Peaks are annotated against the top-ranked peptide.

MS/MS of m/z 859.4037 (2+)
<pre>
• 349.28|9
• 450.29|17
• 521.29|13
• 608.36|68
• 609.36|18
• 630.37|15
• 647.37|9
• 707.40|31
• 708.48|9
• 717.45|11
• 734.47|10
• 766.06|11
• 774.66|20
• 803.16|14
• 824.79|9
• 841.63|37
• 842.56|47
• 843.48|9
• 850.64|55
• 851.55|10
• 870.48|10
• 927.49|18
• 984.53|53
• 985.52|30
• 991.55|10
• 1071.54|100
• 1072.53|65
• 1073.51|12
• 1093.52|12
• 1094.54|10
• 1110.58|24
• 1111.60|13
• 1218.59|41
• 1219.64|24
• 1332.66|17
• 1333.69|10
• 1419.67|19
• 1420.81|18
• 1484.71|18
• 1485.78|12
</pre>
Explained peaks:
| m/z | ion |
|---|---|
| 349.28 | y_3 |
| 450.29 | y_4 |
| 521.29 | y_5 |
| 608.36 | y_6 |
| 609.36 | y_6 isotope |
| 630.37 | b_6-17 |
| 647.37 | b_6 |
| 707.40 | y_7 |
| 708.48 | y_7 isotope |
| 717.45 | b_7-17 |
| 734.47 | b_7 |
| 774.66 | y_15^2+ |
| 803.16 | y_16^2+ |
| 850.64 | precursor-18^2+ |
| 870.48 | y_8 |
| 927.49 | y_9 |
| 984.53 | y_10 |
| 985.52 | y_10 isotope |
| 1071.54 | y_11 |
| 1072.53 | y_11 isotope |
| 1093.52 | b_11-17 |
| 1094.54 | b_11-17 isotope |
| 1110.58 | b_11 |
| 1111.60 | b_11 isotope |
| 1218.59 | y_12 |
| 1219.64 | y_12 isotope |
| 1332.66 | y_13 |
| 1333.69 | y_13 isotope |
| 1419.67 | y_14 |
| 1420.81 | y_14 isotope |
| 1484.71 | b_15 |
| 1485.78 | b_15 isotope |
Hits:
1. LGQSNFSGGYVSATDSK	very high
PTMs: none
Elemental formula: C73H112N20O28
Calculated mass: 1716.7955 Da
Precursor error: -1.5 ppm
Matched intensity: 85%
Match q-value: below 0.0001
Residues whose order the peaks leave open: S16-K17

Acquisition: The study's record names Bathymodiolus thermophilus and Bathymodiolus azoricus. Sample details: material: gill tissue. Protein cleavage by trypsin. The fragment scans are low resolution (about ±0.5 m/z).